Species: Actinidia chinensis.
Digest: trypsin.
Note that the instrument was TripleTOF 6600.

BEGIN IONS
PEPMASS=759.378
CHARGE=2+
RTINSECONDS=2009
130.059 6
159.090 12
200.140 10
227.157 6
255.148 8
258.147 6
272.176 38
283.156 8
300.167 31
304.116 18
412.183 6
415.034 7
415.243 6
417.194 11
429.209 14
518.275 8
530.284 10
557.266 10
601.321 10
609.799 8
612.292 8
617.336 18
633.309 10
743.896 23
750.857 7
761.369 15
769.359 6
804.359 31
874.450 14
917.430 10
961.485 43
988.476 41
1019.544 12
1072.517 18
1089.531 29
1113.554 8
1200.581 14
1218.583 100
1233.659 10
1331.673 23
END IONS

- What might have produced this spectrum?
    WLEQSLQDIEEK | high

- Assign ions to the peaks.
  {"immonium W": 159.090, "y2-18": 258.147, "a2": 272.176, "b2": 300.167, "b3": 429.209, "y4": 518.275, "b4": 557.266, "y10^2+": 609.799, "y5": 633.309, "precursor-17^2+": 750.857, "y6": 761.369, "y7": 874.450, "y8": 961.485, "y9-17": 1072.517, "y9": 1089.531, "b9": 1113.554, "y10-18": 1200.581, "y10": 1218.583, "y11": 1331.673}

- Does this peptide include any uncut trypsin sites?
  No missed cleavages.

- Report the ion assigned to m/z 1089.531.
  The signal at m/z 1089.531 corresponds to y9, namely the last 9 residues (QSLQDIEEK), charge 1+.

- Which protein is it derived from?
  Protein NETWORKED 2D like (CEY00_Acc10519, A0A2R6R663), residues 25 to 36; it is shared, with other genes numbering 1.